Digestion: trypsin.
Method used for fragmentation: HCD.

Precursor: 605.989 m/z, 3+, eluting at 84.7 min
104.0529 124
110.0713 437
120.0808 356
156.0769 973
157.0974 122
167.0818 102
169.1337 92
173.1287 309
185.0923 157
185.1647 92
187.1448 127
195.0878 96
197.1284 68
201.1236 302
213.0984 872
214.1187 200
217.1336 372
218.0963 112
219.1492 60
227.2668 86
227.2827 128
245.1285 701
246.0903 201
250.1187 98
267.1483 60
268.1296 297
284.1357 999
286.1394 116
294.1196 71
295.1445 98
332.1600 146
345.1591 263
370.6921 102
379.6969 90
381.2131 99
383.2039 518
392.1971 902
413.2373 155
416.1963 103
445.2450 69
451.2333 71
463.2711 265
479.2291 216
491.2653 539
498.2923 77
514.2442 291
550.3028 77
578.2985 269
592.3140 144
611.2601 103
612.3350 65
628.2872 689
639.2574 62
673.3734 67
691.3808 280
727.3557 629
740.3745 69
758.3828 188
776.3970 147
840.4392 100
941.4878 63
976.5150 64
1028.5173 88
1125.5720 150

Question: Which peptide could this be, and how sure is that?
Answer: ISPFFVPSTIVNMVAGH (confidence 99%)

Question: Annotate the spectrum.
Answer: {"104.0529": "immonium M", "110.0713": "immonium H", "120.0808": "immonium F", "156.0769": "y1", "157.0974": "int SP-CO", "167.0818": "int SP-H2O", "169.1337": "int VP-CO", "173.1287": "a2", "185.0923": "int SP", "195.0878": "y2-H2O", "197.1284": "int VP", "201.1236": "b2", "213.0984": "y2", "214.1187": "int VN", "217.1336": "int PF-CO", "218.0963": "int NM-CO", "245.1285": "int PF", "246.0903": "int NM", "267.1483": "int FF-CO", "268.1296": "int PST-H2O", "284.1357": "y3", "286.1394": "int PST", "295.1445": "int FF", "332.1600": "int SPF", "345.1591": "int VNM", "383.2039": "y4", "392.1971": "int PFF", "416.1963": "int NMVA", "445.2450": "b4", "479.2291": "int SPFF", "491.2653": "int PFFV", "498.2923": "int PSTIV", "514.2442": "y5", "592.3140": "b5", "611.2601": "y6-NH3", "612.3350": "int PSTIVN", "628.2872": "y6", "673.3734": "b6-H2O", "691.3808": "b6", "727.3557": "y7", "840.4392": "y8", "941.4878": "y9", "976.5150": "b9", "1028.5173": "y10", "1125.5720": "y11"}

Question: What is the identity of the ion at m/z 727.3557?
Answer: The annotation at m/z 727.3557 is y7, which stands for the last 7 residues (VNMVAGH), charge 1+.

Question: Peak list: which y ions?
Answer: y1, y2, y3, y4, y5, y6, y7, y8, y9, y10 and y11.

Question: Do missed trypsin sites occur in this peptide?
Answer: Missed cleavages: none.